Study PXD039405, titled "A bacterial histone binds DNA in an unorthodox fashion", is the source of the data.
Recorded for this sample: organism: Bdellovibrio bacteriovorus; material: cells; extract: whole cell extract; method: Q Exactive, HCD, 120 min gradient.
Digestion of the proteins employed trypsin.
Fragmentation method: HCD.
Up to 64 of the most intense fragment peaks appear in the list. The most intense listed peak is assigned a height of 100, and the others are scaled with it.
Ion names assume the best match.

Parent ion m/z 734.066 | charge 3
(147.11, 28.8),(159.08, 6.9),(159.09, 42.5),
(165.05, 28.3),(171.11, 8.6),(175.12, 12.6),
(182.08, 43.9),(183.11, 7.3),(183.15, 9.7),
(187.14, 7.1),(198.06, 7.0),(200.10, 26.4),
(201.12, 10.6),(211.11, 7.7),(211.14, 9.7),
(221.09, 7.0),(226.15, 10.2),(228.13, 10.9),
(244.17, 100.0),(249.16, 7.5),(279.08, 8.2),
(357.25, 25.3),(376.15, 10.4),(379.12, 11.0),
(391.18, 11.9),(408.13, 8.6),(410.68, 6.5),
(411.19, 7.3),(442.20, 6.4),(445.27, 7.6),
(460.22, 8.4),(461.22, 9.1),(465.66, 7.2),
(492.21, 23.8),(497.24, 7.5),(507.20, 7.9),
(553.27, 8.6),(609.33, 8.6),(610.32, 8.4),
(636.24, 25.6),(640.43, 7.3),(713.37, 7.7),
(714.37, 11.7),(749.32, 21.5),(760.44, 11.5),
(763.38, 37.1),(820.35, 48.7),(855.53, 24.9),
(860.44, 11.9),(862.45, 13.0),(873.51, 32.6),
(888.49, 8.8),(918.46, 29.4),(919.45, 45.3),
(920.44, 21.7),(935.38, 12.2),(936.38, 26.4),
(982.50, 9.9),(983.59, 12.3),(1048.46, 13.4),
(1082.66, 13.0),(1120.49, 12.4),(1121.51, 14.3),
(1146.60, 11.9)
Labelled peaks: 147.11 y_1; 244.17 y_2; 357.25 y_3; 640.43 y_6; 855.53 y_8; 983.59 y_9; 1082.66 y_10; 279.08 b_2; 408.13 b_3; 507.20 b_4; 636.24 b_5; 749.32 b_6; 820.35 b_7; 226.15 y_2-H2O; 376.15 int M[Oxidation]EV
Top candidate: MM[Oxidation]EVEIAVAQVQSQLGIIPK
Confidence: low
Could also be: M[Oxidation]MEVEIAVAQVQSQLGIIPK [low]
The fragments leave the site open.
Source protein: Adenylosuccinate lyase (B9G79_09340, A0A1Z3N8F3)
Location: 23-42